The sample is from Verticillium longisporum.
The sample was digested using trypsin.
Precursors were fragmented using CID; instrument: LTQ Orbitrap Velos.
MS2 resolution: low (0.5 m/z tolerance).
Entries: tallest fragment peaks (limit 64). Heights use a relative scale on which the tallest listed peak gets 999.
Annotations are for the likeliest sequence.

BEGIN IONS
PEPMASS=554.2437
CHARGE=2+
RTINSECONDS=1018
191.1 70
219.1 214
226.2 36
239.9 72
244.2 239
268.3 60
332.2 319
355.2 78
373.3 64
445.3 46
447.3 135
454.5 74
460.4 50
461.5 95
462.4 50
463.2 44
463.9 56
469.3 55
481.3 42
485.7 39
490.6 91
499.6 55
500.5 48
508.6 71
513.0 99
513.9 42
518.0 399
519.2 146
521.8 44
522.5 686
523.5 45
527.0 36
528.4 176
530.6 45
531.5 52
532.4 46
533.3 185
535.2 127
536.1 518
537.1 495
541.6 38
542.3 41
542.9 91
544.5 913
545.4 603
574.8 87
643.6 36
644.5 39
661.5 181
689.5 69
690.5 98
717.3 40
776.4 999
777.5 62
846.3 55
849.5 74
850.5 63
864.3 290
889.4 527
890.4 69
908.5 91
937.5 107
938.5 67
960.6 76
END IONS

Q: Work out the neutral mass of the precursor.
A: The neutral mass is 1106.473 Da, from (m/z − 1.00728) × 2.

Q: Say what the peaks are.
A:
ion	m/z
y2 +PK	244.2
y3 +E	373.3
y4 +C[Carbamidomethyl]	533.3
y5 +Q	661.5
y6 +D	776.4
y7 +L	889.4
y7++	445.3
y8 +A	960.6
b2 +M[Oxidation]A	219.1
b3 +L	332.2
b4 +D	447.3
b7 +QC[Carbamidomethyl]E	864.3
y2-H2O	226.2
y3-H2O	355.2
b6-H2O	717.3
b7-H2O	846.3
a2	191.1
y6 isotope	777.5
y7 isotope	890.4

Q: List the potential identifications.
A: M[Oxidation]ALDQC[Carbamidomethyl]EPK (confidence 99%)